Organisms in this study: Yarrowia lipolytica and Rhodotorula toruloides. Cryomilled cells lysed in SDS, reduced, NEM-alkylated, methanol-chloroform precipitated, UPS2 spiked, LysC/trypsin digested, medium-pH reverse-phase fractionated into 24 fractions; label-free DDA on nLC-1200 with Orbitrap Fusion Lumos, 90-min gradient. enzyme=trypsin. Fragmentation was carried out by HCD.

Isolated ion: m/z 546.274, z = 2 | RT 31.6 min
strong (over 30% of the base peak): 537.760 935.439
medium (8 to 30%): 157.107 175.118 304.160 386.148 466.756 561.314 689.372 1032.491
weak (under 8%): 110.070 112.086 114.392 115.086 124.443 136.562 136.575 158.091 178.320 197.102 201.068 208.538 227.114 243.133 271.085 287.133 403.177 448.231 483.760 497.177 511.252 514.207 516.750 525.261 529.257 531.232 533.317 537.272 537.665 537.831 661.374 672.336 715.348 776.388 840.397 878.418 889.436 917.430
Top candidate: RGYAIQC[Nethylmaleimide]R
ID confidence: 0.99
Lower-ranked matches: none found
Modifications: N-ethylmaleimide on C7
Bonds covered: 7 of 7
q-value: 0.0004
What each peak is:
| m/z | ion |
|---|---|
| 112.086 | immonium R-NH3 |
| 157.107 | y(1)-H2O |
| 158.091 | y(1)-NH3 |
| 175.118 | y(1) |
| 197.102 | b(2)-NH3 |
| 386.148 | y(2)-NH3 |
| 403.177 | y(2) |
| 448.231 | b(4) |
| 514.207 | y(3)-NH3 |
| 531.232 | y(3) |
| 533.317 | a(5) |
| 537.272 | parent-H2O^2+ |
| 537.760 | parent-NH3^2+ |
| 561.314 | b(5) |
| 661.374 | a(6) |
| 672.336 | b(6)-NH3 |
| 689.372 | b(6) |
| 715.348 | y(5) |
| 878.418 | y(6) |
| 889.436 | a(7) |
| 917.430 | b(7) |
| 935.439 | y(7) |